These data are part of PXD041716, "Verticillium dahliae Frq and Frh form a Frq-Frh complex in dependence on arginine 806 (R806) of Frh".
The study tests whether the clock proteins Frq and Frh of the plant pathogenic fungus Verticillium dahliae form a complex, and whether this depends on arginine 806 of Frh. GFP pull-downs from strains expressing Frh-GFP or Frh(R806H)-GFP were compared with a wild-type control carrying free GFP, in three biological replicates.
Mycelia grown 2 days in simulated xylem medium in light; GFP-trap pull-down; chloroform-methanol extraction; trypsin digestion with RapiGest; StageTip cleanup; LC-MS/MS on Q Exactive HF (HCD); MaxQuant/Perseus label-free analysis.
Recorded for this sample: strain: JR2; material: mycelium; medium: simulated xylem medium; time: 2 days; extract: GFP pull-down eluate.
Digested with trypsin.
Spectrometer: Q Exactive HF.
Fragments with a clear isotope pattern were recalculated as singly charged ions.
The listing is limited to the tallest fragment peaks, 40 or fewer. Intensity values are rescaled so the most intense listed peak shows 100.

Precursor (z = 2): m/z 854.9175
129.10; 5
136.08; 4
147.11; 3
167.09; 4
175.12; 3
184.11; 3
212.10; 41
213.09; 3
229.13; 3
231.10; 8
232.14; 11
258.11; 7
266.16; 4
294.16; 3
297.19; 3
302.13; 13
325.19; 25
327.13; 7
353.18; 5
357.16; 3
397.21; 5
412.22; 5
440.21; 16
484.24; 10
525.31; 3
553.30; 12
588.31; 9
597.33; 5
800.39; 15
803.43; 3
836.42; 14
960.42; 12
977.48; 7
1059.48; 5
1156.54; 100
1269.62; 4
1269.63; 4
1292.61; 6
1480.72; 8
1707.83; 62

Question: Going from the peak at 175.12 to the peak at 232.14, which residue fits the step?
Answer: It works out to 57.02, which fits glycine (G) (residue mass 57.02).

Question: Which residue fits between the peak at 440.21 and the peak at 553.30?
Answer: A gap of 113.09 fits leucine or isoleucine (L/I), residue mass 113.08.

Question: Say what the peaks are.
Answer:
175.12 y1
232.14 y2
588.31 y5
800.39 y7
960.42 y8
1059.48 y9
1156.54 y10
1269.62 y11
1480.72 y13
440.21 b4
553.30 b5
412.22 a4
525.31 a5
184.11 PN-CO internal
212.10 PN internal
213.09 DP internal
325.19 PNL internal
327.13 DPN internal
357.16 PVC[Carbamidomethyl] internal

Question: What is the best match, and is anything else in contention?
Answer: IDPNLPVC[Carbamidomethyl]PDQLDGR
Probability: 99%